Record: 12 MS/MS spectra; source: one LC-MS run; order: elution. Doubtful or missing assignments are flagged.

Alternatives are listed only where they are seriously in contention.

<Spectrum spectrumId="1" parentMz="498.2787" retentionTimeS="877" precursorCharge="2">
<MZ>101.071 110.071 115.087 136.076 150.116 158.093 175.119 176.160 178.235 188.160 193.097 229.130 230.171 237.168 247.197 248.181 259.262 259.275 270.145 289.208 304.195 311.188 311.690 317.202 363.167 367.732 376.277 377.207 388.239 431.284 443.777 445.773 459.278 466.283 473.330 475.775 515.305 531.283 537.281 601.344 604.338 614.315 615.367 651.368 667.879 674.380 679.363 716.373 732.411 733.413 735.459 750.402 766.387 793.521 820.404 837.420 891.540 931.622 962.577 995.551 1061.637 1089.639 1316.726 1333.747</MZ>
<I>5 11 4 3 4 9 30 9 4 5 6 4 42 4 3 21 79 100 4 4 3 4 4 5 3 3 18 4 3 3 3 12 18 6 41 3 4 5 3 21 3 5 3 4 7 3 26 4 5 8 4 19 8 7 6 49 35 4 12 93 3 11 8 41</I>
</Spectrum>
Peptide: [TMT6plex]-SAFSGAAR
Posterior probability: 0.75
Interpreted peaks:
158.093  y1-NH3
175.119  y1
229.130  y2-NH3
230.171  cleaved tag
289.208  a1
317.202  b1
388.239  b2
651.368  a5
679.363  b5
750.402  b6
995.551  precursor

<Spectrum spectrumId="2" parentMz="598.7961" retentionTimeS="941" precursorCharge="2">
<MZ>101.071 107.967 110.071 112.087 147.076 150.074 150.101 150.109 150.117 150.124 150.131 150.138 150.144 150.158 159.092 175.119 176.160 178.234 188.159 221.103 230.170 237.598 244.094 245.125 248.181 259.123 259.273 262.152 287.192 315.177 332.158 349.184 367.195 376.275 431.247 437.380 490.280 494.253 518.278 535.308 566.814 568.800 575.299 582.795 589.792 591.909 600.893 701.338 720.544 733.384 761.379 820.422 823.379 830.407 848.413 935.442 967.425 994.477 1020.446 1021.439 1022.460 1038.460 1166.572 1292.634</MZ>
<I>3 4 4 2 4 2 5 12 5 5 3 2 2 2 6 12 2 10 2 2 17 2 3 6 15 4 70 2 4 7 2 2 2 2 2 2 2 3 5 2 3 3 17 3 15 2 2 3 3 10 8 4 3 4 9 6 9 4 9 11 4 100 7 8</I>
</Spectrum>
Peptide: unassigned

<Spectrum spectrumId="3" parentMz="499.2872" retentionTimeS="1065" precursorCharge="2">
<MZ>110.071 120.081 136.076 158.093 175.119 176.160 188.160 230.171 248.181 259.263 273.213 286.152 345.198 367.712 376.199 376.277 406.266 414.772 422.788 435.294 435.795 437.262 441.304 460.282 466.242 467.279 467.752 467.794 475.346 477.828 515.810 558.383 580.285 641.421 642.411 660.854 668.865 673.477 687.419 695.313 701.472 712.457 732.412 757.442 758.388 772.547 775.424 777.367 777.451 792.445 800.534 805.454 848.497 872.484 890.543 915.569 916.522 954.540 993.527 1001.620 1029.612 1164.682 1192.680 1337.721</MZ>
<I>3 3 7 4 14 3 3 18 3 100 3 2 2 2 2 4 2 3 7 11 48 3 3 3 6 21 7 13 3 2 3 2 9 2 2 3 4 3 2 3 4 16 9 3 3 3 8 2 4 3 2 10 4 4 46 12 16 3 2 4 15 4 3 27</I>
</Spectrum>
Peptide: no peptide assigned

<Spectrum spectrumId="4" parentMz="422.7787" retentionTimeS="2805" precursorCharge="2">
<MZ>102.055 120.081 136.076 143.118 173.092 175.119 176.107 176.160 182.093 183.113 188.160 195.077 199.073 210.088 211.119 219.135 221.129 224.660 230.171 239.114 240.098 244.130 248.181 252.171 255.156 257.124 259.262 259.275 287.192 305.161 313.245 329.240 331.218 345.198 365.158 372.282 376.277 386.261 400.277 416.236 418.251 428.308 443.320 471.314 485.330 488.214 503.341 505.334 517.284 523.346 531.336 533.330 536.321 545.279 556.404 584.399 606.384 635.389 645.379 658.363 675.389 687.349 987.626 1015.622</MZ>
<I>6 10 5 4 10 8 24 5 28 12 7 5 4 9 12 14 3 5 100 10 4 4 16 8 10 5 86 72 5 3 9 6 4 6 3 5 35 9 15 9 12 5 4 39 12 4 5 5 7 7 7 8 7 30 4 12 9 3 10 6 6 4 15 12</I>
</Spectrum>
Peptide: unassigned

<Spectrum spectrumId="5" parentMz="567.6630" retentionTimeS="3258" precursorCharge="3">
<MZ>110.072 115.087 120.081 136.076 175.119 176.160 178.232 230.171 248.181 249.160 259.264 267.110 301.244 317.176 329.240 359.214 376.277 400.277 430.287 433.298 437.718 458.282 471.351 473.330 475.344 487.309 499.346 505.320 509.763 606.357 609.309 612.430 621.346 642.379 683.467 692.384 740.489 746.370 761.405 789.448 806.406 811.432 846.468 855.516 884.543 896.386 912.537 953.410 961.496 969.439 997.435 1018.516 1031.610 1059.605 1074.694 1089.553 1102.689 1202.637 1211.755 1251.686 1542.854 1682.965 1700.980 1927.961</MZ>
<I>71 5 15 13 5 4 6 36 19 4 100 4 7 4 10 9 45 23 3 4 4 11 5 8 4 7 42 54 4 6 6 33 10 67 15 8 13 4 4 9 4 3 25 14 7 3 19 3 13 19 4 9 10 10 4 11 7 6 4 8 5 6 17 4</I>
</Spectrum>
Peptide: none found

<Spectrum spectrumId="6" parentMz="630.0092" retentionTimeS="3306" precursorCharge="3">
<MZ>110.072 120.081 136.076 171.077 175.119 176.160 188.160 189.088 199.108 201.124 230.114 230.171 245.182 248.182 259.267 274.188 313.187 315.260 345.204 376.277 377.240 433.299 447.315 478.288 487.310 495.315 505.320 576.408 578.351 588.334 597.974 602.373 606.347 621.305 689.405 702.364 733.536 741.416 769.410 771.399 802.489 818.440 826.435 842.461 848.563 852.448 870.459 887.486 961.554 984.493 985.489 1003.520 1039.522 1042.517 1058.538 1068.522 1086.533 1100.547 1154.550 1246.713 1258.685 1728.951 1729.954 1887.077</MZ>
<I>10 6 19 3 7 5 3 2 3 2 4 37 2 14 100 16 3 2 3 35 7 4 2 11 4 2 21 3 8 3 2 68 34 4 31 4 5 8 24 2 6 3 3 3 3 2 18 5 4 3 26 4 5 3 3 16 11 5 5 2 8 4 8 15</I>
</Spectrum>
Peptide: [TMT6plex]-MGRFMSFISPEK[TMT6plex]
Posterior probability: 0.90
Modified residues: a TMT 6/10/11-plex tag on the N-terminus and a TMT 6/10/11-plex tag on K12
Error: -5.0 ppm
Source protein: Surfactin biosynthesis protein (sfp, A0A0A7EA38)
Organism: Bacillus subtilis
Order not shown by the fragments: M1-M5, S6-F7
Interpreted peaks:
120.081  imm. F
230.171  cleaved tag
345.204  y4^2+
376.277  y1
487.310  y2-H2O
505.320  y2
602.373  y3
689.405  y4
802.489  y5
852.448  b5

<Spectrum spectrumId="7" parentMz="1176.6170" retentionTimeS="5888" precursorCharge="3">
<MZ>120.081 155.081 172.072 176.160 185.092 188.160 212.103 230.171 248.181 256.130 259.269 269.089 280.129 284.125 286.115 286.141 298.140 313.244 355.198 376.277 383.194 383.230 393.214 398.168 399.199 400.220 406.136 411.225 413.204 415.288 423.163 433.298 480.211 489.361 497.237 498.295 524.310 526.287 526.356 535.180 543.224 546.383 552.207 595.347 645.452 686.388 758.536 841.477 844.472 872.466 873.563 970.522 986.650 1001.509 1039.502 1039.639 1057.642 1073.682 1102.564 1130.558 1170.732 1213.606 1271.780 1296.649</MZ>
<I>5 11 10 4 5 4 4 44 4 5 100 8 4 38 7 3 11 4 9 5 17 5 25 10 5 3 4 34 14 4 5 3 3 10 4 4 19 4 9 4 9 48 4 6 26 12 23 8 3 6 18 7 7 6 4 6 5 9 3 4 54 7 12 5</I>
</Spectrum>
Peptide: [Acetyl]-M[Oxidation]FVSPM[Oxidation]LLHSIK[TMT6plex]EPFNDENYITELK[TMT6plex]
Posterior probability: 0.35
Close rivals: [TMT6plex]-M[Oxidation]K[TMT6plex]DEFISQLC[Carbamidomethyl]QDC[Carbamidomethyl]HFERLLNLK[TMT6plex] - 0.20
Interpreted peaks (top candidate):
120.081  imm. F
230.171  cleaved tag
376.277  y1
489.361  y2
498.295  y6^2+
844.472  b12^2+
1130.558  b9

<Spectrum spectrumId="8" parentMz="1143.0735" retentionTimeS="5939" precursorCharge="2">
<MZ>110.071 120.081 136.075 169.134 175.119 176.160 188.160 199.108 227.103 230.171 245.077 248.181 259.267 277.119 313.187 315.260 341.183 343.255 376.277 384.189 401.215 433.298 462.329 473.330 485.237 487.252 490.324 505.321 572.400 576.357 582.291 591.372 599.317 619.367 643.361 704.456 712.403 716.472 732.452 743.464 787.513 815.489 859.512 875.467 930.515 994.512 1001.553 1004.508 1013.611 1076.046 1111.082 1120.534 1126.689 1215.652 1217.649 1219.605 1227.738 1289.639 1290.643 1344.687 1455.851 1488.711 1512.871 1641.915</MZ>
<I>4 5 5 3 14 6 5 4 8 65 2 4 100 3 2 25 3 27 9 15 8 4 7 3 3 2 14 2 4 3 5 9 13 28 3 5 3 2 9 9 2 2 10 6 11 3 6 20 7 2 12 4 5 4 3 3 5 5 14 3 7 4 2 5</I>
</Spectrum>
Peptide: none found

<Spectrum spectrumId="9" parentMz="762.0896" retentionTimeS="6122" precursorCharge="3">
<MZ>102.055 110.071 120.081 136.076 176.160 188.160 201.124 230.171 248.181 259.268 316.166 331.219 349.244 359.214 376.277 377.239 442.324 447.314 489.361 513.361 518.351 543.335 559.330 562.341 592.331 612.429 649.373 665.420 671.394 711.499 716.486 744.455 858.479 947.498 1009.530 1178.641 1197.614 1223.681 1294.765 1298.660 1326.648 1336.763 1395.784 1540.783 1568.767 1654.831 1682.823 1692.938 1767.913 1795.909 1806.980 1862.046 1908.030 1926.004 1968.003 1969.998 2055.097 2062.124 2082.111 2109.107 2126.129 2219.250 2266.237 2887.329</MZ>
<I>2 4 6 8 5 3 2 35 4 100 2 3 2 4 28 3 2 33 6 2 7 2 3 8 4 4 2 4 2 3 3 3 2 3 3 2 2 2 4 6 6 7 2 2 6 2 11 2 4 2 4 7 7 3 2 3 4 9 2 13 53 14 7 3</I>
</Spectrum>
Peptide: no confident match

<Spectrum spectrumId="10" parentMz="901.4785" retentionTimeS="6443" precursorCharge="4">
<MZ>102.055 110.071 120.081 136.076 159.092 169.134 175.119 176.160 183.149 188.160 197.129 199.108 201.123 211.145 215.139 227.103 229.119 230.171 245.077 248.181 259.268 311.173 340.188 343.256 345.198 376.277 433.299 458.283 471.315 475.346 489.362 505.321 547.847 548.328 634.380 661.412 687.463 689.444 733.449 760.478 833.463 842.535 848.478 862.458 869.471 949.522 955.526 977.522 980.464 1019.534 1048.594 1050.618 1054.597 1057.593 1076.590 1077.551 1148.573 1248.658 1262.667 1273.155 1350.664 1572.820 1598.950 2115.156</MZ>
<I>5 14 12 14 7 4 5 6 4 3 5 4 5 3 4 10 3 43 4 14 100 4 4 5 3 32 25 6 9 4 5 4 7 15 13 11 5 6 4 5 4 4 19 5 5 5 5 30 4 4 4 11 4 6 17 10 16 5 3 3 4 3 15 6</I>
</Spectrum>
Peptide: unassigned

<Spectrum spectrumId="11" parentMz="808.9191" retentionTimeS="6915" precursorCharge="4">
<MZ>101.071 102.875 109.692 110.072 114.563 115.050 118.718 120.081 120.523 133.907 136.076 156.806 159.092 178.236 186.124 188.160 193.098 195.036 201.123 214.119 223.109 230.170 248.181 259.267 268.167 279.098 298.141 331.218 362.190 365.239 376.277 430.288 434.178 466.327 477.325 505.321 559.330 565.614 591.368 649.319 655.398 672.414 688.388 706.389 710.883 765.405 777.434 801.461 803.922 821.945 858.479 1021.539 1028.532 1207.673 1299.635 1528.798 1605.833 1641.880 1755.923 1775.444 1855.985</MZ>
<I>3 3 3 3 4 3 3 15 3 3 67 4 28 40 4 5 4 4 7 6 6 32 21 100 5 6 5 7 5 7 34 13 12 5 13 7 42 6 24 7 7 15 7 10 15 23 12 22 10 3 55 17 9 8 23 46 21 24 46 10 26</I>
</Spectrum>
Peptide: [TMT6plex]-TIDEIYQMYMNDVYRFLLSMTK[TMT6plex]
Posterior probability: 0.65
Interpreted peaks:
101.071  imm. Q
120.081  imm. F
136.076  imm. Y
230.170  cleaved tag
331.218  b1
376.277  y1
477.325  y2
559.330  b3
801.461  b5
858.479  y12^2+

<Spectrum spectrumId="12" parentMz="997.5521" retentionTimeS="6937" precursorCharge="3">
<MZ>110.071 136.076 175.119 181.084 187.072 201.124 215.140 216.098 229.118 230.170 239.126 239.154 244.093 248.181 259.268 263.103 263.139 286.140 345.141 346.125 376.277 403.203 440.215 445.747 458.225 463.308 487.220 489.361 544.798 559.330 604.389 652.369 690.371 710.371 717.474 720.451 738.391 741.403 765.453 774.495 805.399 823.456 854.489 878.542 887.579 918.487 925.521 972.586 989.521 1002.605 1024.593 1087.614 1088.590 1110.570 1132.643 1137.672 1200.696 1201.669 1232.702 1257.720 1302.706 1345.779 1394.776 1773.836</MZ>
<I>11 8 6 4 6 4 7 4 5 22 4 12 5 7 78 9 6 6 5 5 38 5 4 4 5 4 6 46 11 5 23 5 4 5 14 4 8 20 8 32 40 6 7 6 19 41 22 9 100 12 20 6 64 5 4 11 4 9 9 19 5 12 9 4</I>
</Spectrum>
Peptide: none found
A peptide near this m/z would explain some peaks: [TMT6plex]-AM[Oxidation]LEDIAVLTGGEVITEDLGLDLK[TMT6plex] (3+, m/z 997.22): y1 376.277, y2 489.361, y3 604.389, b4 690.371, y4 717.474, y5 774.495, b5 805.399, y6 887.579, b6 918.487, b7 989.521, y7 1002.605, b8 1088.590, b9 1201.669, y9 1232.702, y10 1345.779

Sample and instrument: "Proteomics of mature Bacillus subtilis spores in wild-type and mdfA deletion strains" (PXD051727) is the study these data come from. The sample is from Bacillus subtilis PY79. Recorded for this sample: strain: PY79; material: mature spores; extract: high pH reversed-phase peptide fraction; fraction: 4. The protease used was trypsin. The instrument was Orbitrap Fusion.